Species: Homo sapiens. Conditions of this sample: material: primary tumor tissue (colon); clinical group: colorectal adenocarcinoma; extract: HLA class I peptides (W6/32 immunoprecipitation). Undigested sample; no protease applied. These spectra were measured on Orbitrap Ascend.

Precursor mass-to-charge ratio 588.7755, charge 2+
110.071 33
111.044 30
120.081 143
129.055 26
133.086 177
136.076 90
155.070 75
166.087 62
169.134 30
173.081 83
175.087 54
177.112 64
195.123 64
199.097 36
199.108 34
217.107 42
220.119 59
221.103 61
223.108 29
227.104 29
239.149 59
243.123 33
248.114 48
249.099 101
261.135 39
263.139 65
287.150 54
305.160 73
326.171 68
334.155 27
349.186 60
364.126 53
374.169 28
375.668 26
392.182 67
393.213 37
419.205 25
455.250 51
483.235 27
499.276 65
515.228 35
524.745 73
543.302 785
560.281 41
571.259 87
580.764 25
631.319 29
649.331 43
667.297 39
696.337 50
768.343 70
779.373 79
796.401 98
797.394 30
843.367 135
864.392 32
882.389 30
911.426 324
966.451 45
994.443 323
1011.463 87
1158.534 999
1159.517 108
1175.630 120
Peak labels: 110.07 [Imm-H], 120.08 [Imm-F], 166.09 [y1], 248.11 [b2-H2O], 249.10 [b2-NH3], 334.16 [b5-NH3 2+], 364.13 [b3-NH3], 374.17 [y3-H2O], 392.18 [y3], 419.21 [DFR internal], 524.75 [y8 2+], 631.32 [y5-H2O], 649.33 [y5], 667.30 [b5-NH3], 768.34 [b6-NH3], 779.37 [y6-NH3], 796.40 [y6], 911.43 [y7], 994.44 [b8-NH3], 1011.46 [b8]
Proposed sequence: QHDFRTPEF
Certainty: near certain, 99%
Other possibilities: nothing close
Elemental formula: C53H73N15O16 | Calculated mass: 1175.5360 Da | Precursor mass error: +0.4 ppm | Intensity explained: 30% | Cleavages seen: 6 of 8 | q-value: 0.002